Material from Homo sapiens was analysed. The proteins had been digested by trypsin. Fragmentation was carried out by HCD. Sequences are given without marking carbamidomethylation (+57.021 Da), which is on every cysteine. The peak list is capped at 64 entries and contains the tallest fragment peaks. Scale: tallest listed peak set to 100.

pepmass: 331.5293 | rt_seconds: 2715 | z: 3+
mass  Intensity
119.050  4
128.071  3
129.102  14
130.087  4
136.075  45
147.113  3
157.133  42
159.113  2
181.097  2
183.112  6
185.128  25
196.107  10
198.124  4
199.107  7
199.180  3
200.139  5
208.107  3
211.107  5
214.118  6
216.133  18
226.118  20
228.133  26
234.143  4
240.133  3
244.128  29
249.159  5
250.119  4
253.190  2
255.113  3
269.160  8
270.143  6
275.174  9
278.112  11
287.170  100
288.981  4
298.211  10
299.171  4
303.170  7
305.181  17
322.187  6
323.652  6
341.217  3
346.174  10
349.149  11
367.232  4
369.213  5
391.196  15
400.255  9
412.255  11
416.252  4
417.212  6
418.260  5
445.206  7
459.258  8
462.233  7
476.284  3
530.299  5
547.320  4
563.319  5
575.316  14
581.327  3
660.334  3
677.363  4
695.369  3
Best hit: AILNYIASK, high
Mods: none; Chemical formula: C46H77N11O13; Theoretical neutral mass: 991.5702 Da; Mass error: -4.2 ppm; Intensity explained: 64%; Backbone bonds with an ion: 7 of 8; Neutral mass: 991.566 Da; Order not fixed by the main ion series: A1-I2
Identified fragments:
mz,ion
287.17,y3-H2O
136.08,immonium Y
157.13,a2
228.13,LN internal
185.13,b2
216.13,y2-H2O
305.18,y3
391.20,LNY internal
129.10,y1-H2O
575.32,b5
412.26,b4
278.11,NY internal
298.21,b3
400.26,y4-H2O
462.23,NYIA internal
563.32,y5-H2O
200.14,LN-CO internal
418.26,y4
250.12,NY-CO internal
234.14,y2
547.32,a5
677.36,y6-H2O
130.09,y1-NH3
695.37,y6
581.33,y5
147.11,y1
341.22,ILN internal